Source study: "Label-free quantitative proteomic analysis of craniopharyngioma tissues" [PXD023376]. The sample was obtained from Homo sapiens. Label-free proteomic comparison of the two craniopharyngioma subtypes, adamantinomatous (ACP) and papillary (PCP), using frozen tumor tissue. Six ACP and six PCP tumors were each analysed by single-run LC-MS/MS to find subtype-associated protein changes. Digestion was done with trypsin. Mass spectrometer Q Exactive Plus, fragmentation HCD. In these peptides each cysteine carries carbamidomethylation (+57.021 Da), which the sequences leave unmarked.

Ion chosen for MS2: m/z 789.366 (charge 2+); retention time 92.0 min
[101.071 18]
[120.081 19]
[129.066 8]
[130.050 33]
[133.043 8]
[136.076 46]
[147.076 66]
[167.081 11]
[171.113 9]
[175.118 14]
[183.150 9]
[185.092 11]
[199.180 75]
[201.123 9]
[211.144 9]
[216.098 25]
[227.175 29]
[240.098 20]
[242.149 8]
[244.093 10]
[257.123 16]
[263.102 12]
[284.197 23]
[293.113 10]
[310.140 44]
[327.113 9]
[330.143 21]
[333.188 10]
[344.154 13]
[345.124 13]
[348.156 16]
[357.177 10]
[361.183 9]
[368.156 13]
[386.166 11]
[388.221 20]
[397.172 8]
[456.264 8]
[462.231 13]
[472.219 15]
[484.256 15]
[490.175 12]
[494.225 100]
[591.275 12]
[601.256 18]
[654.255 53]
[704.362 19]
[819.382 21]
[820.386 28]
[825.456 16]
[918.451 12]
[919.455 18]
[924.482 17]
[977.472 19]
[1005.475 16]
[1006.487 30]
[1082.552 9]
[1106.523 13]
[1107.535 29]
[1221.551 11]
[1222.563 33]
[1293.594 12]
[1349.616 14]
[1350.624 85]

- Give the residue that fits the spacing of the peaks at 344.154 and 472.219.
  The gap equals 128.065 and corresponds to glutamine (Q), which has a residue mass of 128.059.

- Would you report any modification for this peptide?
  Modifications to report: none.

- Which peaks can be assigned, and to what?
  - immonium Q, 101.071
- y1-18, 129.066
- y1-17, 130.050
- immonium C(cam), 133.043
- immonium Y, 136.076
- y1, 147.076
- b2, 216.098
- y2-17, 293.113
- y2, 310.140
- CPS-18 internal, 327.113
- PSY-18 internal, 330.143
- b3, 344.154
- CPS internal, 345.124
- PSY internal, 348.156
- QQE-18 internal, 368.156
- QQE internal, 386.166
- y3, 397.172
- b4, 472.219
- PLLC internal, 484.256
- y4, 494.225
- b5, 601.256
- y5, 654.255
- b8, 924.482
- y8, 977.472
- y9, 1106.523

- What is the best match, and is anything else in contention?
  SQQQEPLLCPSYQ
Reliability: 99%
Other candidates: -

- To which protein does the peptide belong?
  Keratin, type I cuticular Ha1 (KRT31, Q15323), residues 92 to 104 (not unique: other genes encoding it, 2).

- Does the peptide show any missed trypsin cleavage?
  Missed cleavages: none.